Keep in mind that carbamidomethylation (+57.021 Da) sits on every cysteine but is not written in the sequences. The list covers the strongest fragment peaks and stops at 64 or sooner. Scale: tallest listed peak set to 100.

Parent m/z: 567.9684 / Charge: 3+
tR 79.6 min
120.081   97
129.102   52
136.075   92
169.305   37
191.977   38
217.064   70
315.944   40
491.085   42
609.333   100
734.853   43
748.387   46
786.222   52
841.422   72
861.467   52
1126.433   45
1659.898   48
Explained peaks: 609.333 y(5), 136.075 imm(Y), 841.422 y(7), 861.467 b(7), 129.102 y(1)-H2O, 748.387 b(6)
ID: KYIEDVIMTPLDHK - low

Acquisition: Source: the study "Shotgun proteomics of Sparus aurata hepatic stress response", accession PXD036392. The sample analysed here came from Sparus aurata. Conditions of this sample: material: liver; trial: overcrowding; time: 54 days. Proteolysis: trypsin. These spectra were measured on Q Exactive.